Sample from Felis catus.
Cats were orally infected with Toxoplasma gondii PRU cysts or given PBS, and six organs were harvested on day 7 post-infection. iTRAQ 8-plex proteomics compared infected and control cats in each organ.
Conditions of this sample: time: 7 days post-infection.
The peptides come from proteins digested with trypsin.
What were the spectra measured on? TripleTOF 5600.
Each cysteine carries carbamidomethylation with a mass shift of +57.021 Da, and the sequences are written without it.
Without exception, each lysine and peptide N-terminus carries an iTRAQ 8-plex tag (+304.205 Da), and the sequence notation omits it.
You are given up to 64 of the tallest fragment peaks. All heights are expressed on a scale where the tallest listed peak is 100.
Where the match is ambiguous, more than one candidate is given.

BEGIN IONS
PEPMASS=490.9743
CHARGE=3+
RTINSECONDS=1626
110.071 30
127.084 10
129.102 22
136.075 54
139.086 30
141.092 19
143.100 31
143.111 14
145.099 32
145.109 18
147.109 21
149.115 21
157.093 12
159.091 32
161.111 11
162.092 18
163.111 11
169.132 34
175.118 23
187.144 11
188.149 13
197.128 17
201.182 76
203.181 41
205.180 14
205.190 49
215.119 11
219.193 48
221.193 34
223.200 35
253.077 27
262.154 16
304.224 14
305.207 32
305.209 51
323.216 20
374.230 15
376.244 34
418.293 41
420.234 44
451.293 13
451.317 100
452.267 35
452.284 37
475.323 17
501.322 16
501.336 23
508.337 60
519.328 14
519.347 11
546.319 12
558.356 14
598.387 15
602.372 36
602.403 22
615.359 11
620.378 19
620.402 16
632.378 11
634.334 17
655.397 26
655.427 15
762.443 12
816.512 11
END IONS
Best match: LTTPVFGK
Estimated probability: 0.99
Mods: only the fixed ones; Elemental formula: C55[13C]14H115N15[15N]2O17; Monoisotopic mass: 1469.9067 Da; Bonds covered: 6 of 7; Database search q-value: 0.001; Neutral mass: 1469.901 Da
Marked peaks:
451.317  y1
508.337  y2
655.397  y3
418.293  b1
519.347  b2
620.402  b3
816.512  b5
501.336  b2-H2O
602.372  b3-H2O